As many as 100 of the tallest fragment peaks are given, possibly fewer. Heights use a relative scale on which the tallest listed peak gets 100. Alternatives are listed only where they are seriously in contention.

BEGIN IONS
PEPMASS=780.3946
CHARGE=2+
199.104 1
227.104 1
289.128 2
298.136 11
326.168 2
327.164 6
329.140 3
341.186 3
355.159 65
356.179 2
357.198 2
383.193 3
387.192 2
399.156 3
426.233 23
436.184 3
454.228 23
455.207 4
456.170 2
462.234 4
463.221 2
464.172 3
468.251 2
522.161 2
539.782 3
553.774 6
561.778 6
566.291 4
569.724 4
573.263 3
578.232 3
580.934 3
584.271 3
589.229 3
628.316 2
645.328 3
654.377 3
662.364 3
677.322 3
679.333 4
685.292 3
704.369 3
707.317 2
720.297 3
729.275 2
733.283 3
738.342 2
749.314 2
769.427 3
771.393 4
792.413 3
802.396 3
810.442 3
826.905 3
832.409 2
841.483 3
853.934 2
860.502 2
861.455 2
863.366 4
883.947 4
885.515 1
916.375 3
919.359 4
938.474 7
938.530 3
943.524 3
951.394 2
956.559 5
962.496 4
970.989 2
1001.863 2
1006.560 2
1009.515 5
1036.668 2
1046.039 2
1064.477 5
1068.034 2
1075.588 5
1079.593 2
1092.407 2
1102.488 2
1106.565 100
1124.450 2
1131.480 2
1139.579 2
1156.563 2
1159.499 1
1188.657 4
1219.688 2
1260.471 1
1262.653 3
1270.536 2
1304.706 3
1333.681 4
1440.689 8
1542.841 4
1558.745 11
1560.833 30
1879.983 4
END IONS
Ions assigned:
  662.364 y5
  938.474 y7
  1009.515 y8
  1106.565 y9
  553.774 y9++
  1262.653 y11
  1333.681 y12
  227.104 b2
  298.136 b3
  355.159 b4
  454.228 b5
  645.328 y5-NH3
  792.413 y6-NH3
  199.104 a2
  327.164 a4
  426.233 a5
  771.393 p-H2O++
Leading candidate: [+26.0157]-AEAGVPAEFSIWTR
Match probability: 0.90
Modified residues: an acetaldehyde adduct on the N-terminus; Theoretical neutral mass: 1558.7780 Da; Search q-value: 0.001; Source protein: Filamin-A (FLNA, P21333); Residues: 2251-2264; Neutral mass: 1558.775 Da; Order taken from the database: A1-E2, E8-F9, S10-R14

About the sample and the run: Species: Homo sapiens. Enzymatic digestion was performed using trypsin. Instrument used: timsTOF Pro. Peaks come from MaxQuant's processed lists, in which most multiply charged fragments are given as 1+.